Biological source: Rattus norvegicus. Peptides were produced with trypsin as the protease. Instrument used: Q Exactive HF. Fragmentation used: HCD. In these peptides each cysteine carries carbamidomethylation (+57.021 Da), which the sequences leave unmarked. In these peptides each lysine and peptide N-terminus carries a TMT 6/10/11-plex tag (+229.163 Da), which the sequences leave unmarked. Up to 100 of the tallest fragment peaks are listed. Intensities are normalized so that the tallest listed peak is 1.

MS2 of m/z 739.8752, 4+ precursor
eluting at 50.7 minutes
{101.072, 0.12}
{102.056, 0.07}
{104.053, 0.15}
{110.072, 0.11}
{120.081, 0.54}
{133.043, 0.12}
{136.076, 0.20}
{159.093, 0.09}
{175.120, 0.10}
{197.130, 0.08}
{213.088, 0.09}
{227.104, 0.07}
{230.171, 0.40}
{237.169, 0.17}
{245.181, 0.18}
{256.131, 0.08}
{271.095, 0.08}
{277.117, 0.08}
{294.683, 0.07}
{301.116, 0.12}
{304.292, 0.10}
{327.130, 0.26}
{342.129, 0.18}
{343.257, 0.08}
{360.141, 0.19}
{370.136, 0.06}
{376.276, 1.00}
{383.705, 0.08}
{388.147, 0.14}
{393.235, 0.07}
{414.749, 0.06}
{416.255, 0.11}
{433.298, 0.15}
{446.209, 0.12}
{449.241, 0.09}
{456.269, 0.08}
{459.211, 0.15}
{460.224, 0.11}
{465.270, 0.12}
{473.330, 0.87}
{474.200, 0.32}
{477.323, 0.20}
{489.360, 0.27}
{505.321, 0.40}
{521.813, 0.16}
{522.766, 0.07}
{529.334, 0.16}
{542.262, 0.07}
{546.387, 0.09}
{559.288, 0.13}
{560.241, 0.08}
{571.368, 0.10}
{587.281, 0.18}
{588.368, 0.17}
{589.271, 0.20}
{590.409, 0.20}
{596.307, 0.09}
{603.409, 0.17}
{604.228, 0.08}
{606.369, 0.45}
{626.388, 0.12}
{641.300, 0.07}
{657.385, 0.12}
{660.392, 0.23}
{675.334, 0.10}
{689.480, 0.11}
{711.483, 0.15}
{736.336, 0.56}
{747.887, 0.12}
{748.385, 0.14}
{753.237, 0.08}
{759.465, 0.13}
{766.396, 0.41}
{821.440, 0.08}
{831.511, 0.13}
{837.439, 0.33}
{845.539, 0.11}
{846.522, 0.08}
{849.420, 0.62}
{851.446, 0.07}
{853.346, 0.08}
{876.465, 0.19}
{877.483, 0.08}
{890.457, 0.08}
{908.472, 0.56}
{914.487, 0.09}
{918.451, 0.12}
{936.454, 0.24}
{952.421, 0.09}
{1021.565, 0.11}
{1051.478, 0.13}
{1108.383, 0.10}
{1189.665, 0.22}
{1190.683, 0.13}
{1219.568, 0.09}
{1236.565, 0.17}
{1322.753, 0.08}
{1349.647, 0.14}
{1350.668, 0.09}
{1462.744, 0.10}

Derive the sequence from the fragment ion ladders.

The neutral mass is 2955.472 Da for the 4+ precursor at m/z 739.8752.

The y-ion series, read from the C-terminus, with a start of 19.018 (water plus a proton):
y1 376.276: +357.258 = K(+229.16)
y2 505.321: +129.045 = E
y3 606.369: +101.048 = T
y4 766.396: +160.027 = C(+57.02)
y5 837.439: +71.043 = A
y6 908.472: +71.033 = A
y7 1021.565: +113.093 = L/I
Going from the last y ion to the whole peptide (MH+): 1934.91 = an unassigned stretch

b ions: N-terminus first, starting mass one proton (1.007):
b2 460.224: +459.217 = possibly D + D, after taking off the terminal +229.16
b3 589.271: +129.047 = E
b4 736.336: +147.065 = F
b5 849.420: +113.084 = L/I
b6 936.454: +87.034 = S
b7 1051.478: +115.024 = possibly D
b9 1236.565: +185.087 = tentatively A + N, or G + Q, order unknown
b10 1349.647: +113.082 = L/I
b11 1462.744: +113.097 = L/I

From b 1462.744, y 1021.565 and the neutral mass: 473.18 = an unassigned stretch

That gives {459.217}EFLS{115.024}{185.087}LL{473.18}LAACTEK; these steps do not settle the rest. L is written for L/I.

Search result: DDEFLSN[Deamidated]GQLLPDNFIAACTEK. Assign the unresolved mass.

459.217 = [TMT6plex]-DD (calculated 459.217)
115.024 = N[Deamidated] (calculated 115.027)
185.087 = GQ (calculated 185.080)
473.18 = PDNF (calculated 473.191)
The whole peptide comes to 2955.458 Da, against 2955.472 measured.

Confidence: secure, 98%
Assignments: y1 376.276 | y2 505.321 | y3 606.369 | y4 766.396 | y4++ 383.705 | y5 837.439 | y6 908.472 | y7 1021.565 | y11++ 747.887 | b2 460.224 | b3 589.271 | b4 736.336 | b5 849.420 | b6 936.454 | b7 1051.478 | b9 1236.565 | b10 1349.647 | b11 1462.744 | y3-H2O++ 294.683 | y4-H2O 748.385 | y6-H2O 890.457 | b6-H2O 918.451 | int N[Deamidated]GQ 301.116 | int PDN 327.130 | int SN[Deamidated]GQ 388.147 | int PDNF 474.200 | int PDNFI 587.281 | imm. Q 101.072 | imm. E 102.056 | imm. F 120.081 | imm. C(cam) 133.043 | cleaved tag 230.171